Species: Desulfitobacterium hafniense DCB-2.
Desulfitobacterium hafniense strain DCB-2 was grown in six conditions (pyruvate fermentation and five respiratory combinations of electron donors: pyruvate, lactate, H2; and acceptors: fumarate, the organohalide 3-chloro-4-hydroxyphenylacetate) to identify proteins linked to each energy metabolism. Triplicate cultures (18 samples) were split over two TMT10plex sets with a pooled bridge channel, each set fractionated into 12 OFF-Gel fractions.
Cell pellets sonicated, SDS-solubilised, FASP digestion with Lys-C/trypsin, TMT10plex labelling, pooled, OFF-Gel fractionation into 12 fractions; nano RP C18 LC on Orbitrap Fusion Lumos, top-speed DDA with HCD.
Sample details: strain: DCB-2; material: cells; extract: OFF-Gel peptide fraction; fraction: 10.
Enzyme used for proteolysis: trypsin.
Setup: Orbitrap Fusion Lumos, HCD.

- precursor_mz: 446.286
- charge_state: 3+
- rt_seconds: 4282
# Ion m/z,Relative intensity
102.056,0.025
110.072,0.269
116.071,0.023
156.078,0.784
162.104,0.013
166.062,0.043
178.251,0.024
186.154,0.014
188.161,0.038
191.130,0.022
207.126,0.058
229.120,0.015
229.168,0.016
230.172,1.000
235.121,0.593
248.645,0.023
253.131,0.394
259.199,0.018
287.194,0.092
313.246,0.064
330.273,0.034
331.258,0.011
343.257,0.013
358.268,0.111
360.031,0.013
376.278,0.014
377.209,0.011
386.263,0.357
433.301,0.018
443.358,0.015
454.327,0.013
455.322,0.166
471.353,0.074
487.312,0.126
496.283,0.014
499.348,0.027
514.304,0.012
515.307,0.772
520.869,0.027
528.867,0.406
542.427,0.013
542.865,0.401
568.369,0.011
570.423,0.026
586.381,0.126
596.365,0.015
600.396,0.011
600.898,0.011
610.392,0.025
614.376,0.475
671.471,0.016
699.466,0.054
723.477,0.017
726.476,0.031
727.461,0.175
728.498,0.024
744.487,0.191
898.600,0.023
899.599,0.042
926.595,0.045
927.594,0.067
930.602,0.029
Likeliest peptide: (tmt)-GVEVLK(tmt)PH
Match probability: 99%
Runners-up: none
Molecular formula: C56[13C]8H107N13[15N]2O15; Bond coverage: 7 of 7; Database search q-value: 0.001; Taxon: Desulfitobacterium hafniense; Observed mass: 1335.836 Da; Termini: one end was not made by the enzyme; Order taken from the database: none
Explained peaks: 102.056 -> E immonium; 110.072 -> H immonium; 156.078 -> y1; 229.120 -> VE internal; 230.172 -> whole tag; 235.121 -> y2-H2O; 253.131 -> y2; 259.199 -> a1; 287.194 -> b1; 358.268 -> a2; 386.263 -> b2; 443.358 -> LK(tmt)-CO internal; 455.322 -> K(tmt)P internal; 471.353 -> LK(tmt) internal; 487.312 -> a3; 515.307 -> b3; 542.865 -> b6++; 570.423 -> VLK(tmt) internal; 586.381 -> a4; 596.365 -> b4-H2O; 610.392 -> y3; 614.376 -> b4; 699.466 -> a5; 723.477 -> y4; 727.461 -> b5